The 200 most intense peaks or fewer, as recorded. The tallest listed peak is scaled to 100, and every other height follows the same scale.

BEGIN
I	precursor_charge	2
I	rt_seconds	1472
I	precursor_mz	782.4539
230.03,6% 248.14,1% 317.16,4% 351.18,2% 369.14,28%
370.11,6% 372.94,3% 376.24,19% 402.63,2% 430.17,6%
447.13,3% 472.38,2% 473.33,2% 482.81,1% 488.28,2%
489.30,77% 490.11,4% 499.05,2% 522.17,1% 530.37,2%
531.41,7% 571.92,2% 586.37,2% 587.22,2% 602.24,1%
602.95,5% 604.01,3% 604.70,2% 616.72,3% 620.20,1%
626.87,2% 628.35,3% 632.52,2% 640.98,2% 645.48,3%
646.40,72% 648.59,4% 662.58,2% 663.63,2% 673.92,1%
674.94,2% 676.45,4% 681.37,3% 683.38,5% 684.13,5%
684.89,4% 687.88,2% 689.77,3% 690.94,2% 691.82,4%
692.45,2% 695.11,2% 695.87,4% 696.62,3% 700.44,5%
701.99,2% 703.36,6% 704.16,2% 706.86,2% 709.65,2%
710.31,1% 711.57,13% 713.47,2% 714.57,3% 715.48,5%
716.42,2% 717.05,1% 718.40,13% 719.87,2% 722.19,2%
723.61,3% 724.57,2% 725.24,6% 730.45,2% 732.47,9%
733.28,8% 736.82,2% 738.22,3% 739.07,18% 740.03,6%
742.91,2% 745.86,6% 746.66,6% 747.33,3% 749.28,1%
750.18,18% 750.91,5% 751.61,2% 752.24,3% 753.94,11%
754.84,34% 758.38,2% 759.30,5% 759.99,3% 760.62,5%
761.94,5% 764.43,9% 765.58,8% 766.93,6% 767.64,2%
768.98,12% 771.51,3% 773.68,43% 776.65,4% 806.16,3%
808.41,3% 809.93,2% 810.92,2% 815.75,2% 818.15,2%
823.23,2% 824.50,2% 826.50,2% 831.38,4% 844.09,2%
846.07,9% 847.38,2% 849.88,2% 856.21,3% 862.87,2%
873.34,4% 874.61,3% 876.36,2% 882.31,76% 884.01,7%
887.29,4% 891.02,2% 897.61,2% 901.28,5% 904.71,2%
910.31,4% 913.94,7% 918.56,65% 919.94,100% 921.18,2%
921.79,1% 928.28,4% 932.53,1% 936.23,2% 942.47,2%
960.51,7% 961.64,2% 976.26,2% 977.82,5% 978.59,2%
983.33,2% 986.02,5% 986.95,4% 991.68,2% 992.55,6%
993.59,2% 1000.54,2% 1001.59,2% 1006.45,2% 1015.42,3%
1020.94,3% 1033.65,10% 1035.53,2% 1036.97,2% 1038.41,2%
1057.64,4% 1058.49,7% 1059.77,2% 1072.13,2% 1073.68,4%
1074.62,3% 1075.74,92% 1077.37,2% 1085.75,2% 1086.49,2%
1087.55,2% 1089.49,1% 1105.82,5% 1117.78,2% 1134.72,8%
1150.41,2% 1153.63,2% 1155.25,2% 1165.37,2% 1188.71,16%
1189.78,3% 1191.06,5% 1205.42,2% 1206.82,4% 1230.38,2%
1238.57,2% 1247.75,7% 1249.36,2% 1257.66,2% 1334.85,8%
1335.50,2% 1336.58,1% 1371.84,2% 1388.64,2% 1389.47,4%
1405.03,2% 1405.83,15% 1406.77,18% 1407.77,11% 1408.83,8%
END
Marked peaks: {"376.24": "y1 +K(tmt)", "489.30": "y2 +I", "718.40": "y4 +ND", "918.56": "y6 +SL", "1033.65": "y7 +D", "1134.72": "y8 +T", "1247.75": "y9 +L", "317.16": "b1 +(tmt)-S", "531.41": "b3 +LT", "646.40": "b4 +D", "960.51": "b7 +SLN", "1075.74": "b8 +D", "1188.71": "b9 +I", "700.44": "y4-H2O", "628.35": "b4-H2O", "715.48": "b5-H2O", "942.47": "b7-H2O", "1057.64": "b8-H2O", "1058.49": "b8-NH3", "773.68": "p-H2O(2+)", "490.11": "y2+i", "716.42": "b5-H2O+i", "961.64": "b7+i", "1189.78": "b9+i"}
Top hit: (tmt)-SLTDSLNDIK(tmt)
Certainty: 0.99
Modifications: a TMT 6/10/11-plex tag on the N-terminus and a TMT 6/10/11-plex tag on K10
Molecular formula: C62[13C]8H120N14[15N]2O23
Cleavages seen: 8 of 9
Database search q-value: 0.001
Protein's organism: Homo sapiens
Measured neutral mass: 1562.893 Da
Order taken from the database: S5-L6

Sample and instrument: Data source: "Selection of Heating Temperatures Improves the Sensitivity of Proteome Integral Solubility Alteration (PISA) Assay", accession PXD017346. The biological source of the sample is Homo sapiens. Sample details: material: cell line lysate. Proteins were cut into peptides with trypsin. Measured on Orbitrap Fusion (CID). Fragment m/z values are accurate only to about 0.5.